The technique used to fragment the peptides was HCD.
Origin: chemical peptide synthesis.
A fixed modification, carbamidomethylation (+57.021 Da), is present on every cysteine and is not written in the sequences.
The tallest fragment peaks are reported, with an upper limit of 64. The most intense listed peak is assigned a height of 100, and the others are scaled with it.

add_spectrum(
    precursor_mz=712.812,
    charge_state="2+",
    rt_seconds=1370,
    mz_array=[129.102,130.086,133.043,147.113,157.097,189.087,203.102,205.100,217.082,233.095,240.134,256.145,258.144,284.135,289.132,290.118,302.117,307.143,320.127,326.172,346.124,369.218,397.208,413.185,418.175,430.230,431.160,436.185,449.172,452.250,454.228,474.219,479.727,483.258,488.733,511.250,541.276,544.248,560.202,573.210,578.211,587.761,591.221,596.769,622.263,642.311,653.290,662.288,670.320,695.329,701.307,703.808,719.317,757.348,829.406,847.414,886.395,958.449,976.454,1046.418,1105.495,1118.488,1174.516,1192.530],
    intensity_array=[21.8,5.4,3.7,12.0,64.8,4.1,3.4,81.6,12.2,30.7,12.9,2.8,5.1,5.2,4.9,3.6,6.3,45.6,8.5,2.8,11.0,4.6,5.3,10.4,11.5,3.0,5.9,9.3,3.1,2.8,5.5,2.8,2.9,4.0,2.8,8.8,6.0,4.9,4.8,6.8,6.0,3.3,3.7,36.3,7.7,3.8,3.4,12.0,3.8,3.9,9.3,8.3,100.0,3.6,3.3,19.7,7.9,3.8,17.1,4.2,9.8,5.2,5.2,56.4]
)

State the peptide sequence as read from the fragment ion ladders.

Charge 2+ and m/z 712.812 put the neutral mass of the precursor at 1423.609 Da.

In the y series, reading runs from the C-terminus and begins at water plus a proton (19.018):
y1 147.113: +128.095 = K
y2 307.143: +160.030 = C(+57.02)
y3 436.185: +129.042 = E
y4 622.263: +186.078 = W
y5 719.317: +97.054 = P
y6 847.414: +128.097 = K
y7 976.454: +129.040 = E
y8 1105.495: +129.041 = E
y9 1192.530: +87.035 = S
How far from the last y ion to MH+? 232.09 = a gap consistent with M + T

b series, N-terminal residue first, counted from a proton (1.007):
b2 233.095: +232.088 = a gap consistent with M + T
b3 320.127: +87.032 = S
b4 449.172: +129.045 = E
b5 578.211: +129.039 = E
b? 1118.488: +540.277 = unidentified residues
Subtracting water and the last b ion from MH+: 288.12 = a gap consistent with C(+57.02) + K

These steps get as far as <232.088>SEEKPWECK, leaving the gaps open.

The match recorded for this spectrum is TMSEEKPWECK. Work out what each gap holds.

TM weighs 232.088, for the gap of 232.088.
The whole peptide comes to 1423.611 Da, against 1423.609 measured.

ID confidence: 99%
Peak assignments: 719.317 -> y5+ | 205.100 -> a2+ | 1192.530 -> y9+ | 307.143 -> y2+ | 596.769 -> y9++ | 233.095 -> b2+ | 129.102 -> y1-H2O+ | 847.414 -> y6+ | 976.454 -> y7+ | 240.134 -> int. EK-H2O | 217.082 -> int. SE | 662.288 -> y10++ | 147.113 -> y1+ | 418.175 -> y3-H2O+ | 346.124 -> int. SEE | 413.185 -> int. PWE | 1105.495 -> y8+ | 436.185 -> y3+ | 701.307 -> y5-H2O+ | 320.127 -> b3+ | 703.808 -> p-H2O++ | 622.263 -> y4+ | 573.210 -> int. PWEC | 302.117 -> b3-H2O+ | 541.276 -> int. EKPW | 578.211 -> b5+ | 431.160 -> b4-H2O+ | 130.086 -> y1-NH3+ | 1174.516 -> y9-H2O+ | 1118.488 -> b9+ | 258.144 -> int. EK | 289.132 -> y2-H2O+ | 544.248 -> y8-H2O++ | 560.202 -> b5-H2O+ | 189.087 -> int. SE-CO | 958.449 -> y7-H2O+ | 133.043 -> C(cam) immonium | 290.118 -> y2-NH3+ | 587.761 -> y9-H2O++ | 829.406 -> y6-H2O+ | 449.172 -> b4+ | 479.727 -> y7-H2O++ | 474.219 -> int. SEEK | 488.733 -> y7++